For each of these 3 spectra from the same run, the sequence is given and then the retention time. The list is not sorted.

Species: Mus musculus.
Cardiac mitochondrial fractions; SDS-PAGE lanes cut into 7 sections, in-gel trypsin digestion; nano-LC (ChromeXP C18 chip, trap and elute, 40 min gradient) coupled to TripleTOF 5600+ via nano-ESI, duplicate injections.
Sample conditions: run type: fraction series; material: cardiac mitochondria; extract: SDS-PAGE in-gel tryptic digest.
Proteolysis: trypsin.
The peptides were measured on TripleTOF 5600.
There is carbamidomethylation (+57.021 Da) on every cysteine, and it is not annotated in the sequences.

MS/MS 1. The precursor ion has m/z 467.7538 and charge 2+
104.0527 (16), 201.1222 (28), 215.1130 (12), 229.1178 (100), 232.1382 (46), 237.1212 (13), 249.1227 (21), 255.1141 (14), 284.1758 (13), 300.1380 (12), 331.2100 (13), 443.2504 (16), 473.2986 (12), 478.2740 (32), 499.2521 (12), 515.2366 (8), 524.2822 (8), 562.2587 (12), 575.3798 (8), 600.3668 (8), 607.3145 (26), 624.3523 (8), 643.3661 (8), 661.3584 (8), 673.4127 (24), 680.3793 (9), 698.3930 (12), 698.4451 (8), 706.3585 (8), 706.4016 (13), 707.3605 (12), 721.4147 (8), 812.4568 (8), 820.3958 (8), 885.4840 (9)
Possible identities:
#1 EVVEFVGR - 0.99
Peak assignments: a2 201.1222, y2-NH3 215.1130, b2 229.1178, y2 232.1382, y3 331.2100, y4 478.2740, y5 607.3145, y6 706.4016
RT: 27.2 min

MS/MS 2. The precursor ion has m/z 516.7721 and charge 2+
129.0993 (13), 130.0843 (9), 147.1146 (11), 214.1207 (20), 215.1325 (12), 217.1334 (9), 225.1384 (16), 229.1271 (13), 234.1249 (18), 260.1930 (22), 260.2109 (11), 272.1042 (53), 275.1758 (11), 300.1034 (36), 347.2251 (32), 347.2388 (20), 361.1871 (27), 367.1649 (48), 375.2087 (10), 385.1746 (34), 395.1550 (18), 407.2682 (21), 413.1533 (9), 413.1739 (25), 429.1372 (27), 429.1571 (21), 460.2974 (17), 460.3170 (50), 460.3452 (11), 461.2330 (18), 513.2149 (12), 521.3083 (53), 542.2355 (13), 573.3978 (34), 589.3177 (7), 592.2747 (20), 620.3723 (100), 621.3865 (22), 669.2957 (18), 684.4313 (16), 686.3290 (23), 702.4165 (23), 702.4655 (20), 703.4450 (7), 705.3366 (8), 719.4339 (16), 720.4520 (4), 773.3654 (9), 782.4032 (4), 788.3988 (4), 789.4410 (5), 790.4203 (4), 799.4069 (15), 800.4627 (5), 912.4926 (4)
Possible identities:
#1 [Gln->pyro-Glu]-QDSVVNFLK - 0.99
Peak assignments: y1-NH3 130.0843, y1 147.1146, y2 260.1930, internal VNF 361.1871, a4 385.1746, b4-H2O 395.1550, y3 407.2682, b4 413.1739, y4 521.3083, y5 620.3723, y6-NH3 702.4165, y6 719.4339, y7-NH3 789.4410
RT: 40.2 min

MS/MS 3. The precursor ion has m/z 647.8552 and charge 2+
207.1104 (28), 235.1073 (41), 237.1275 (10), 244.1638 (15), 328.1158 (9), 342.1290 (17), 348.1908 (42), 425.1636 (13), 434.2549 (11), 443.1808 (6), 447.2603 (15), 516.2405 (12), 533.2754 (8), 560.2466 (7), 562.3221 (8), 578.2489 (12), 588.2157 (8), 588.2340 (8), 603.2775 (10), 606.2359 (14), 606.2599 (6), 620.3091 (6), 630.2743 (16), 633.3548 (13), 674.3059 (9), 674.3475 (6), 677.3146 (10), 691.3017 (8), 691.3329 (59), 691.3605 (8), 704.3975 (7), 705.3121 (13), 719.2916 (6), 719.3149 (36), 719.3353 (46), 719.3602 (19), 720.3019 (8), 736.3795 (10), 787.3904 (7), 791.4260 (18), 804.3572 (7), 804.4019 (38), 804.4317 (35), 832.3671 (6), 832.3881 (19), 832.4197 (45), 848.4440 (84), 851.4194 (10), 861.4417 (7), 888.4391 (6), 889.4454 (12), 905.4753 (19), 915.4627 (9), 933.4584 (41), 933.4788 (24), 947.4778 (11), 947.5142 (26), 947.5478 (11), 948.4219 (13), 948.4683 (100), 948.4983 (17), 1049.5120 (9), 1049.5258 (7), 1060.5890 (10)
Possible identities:
#1 SFLVGSAAQSLSK - 0.99
Peak assignments: a2 207.1104, b2 235.1073, b3 348.1908, y4 434.2549, b4 447.2603, y5 562.3221, y6 633.3548, y7 704.3975, y8 791.4260, y9 848.4440, b9 861.4417, y10 947.5142, b10 948.4683, y11 1060.5890
RT: 31.5 min